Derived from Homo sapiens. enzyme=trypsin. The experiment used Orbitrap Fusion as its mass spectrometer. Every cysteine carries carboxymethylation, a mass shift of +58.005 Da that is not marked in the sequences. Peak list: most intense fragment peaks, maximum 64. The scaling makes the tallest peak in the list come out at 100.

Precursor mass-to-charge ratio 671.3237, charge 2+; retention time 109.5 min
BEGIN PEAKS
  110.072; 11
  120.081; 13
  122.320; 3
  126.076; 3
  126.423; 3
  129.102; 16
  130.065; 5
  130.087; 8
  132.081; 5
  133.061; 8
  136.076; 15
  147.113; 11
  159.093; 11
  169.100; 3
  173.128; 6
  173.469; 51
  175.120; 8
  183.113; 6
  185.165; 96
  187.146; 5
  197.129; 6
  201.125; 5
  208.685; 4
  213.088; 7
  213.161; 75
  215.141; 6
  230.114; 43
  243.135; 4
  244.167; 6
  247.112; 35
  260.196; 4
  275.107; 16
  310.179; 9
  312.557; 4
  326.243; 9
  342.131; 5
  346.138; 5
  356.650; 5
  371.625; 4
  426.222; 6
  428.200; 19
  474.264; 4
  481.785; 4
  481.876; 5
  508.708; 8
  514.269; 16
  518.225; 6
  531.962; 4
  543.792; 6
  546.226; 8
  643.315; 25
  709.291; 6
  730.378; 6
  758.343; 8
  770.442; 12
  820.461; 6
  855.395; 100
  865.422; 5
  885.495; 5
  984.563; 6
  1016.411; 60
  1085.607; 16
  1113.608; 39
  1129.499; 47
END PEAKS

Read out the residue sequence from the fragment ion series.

The uncharged mass of the precursor at m/z 671.3237 (2+) is 1340.633 Da.

Take water plus a proton (19.018) as the start and read the y series from the C-terminus:
y1 147.113: +128.095 = K
y2 310.179: +163.066 = Y
y4 514.269: +204.090 = perhaps F + G (order unknown)
y5 643.315: +129.046 = E
y6 758.343: +115.028 = D
y7 855.395: +97.052 = P
y8 1016.411: +161.016 = C(+58.01)
y9 1129.499: +113.088 = L/I
From the final y ion to the whole peptide (MH+): 212.14 = perhaps L/I + V (order unknown)

We read the b series from the N-terminus, starting from a proton (1.007):
b2 213.161: +212.154 = perhaps L/I + V (order unknown)
b3 326.243: +113.082 = L/I

Combined: (212.154 Da)LCPDE(204.090 Da)YK. These steps give only the mass of each gap. L = Leu or Ile.

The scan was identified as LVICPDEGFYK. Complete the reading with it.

212.154 Da is LV, whose residues add up to 212.152.
204.090 Da is GF, whose residues add up to 204.090.
Peptide mass: 1340.632 Da (calculated).

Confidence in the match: 0.99
Marked peaks: 855.395 [y7+] | 185.165 [a2+] | 213.161 [b2+] | 1016.411 [y8+] | 1129.499 [y9+] | 247.112 [internal IC-CO] | 643.315 [y5+] | 428.200 [y7++] | 275.107 [internal IC] | 129.102 [y1-H2O+] | 514.269 [y4+] | 136.076 [imm(Y)] | 120.081 [imm(F)] | 147.113 [y1+] | 310.179 [y2+] | 326.243 [b3+] | 130.087 [y1-NH3+] | 758.343 [y6+] | 508.708 [y8++] | 546.226 [internal PDEGF] | 213.088 [internal PD] | 709.291 [internal PDEGFY] | 342.131 [internal PDE]